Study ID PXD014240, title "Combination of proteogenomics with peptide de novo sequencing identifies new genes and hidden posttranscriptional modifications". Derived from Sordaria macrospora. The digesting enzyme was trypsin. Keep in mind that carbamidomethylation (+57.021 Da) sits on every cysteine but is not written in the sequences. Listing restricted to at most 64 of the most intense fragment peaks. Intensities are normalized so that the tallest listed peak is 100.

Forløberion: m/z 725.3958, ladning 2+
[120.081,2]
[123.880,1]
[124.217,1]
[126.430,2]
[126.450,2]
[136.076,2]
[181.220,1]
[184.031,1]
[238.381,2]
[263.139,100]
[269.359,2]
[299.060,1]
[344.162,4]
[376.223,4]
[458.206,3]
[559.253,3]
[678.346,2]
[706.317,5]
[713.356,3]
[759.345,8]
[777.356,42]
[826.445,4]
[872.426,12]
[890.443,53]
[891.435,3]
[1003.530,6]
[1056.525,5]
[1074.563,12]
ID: PVM[Oxidation]GGTFALLALPF
Match confidence: 98%
Modifications: oxidation on M3 | Molecular formula: C70H108N14O17S | Precursor mass error: +2.3 ppm | Cleavages seen: 9 of 13 | Observed mass: 1448.777 Da | Order not fixed by the main ion series: P1-M3, P13-F14
Explained peaks: {"120.081": "F immonium", "263.139": "y2+", "344.162": "b3+", "376.223": "y3+", "458.206": "b5+", "559.253": "b6+", "706.317": "b7+", "713.356": "b8-CH4SO+", "759.345": "b8-H2O+", "777.356": "b8+", "826.445": "b9-CH4SO+", "872.426": "b9-H2O+", "890.443": "b9+", "1003.530": "b10+", "1074.563": "b11+"}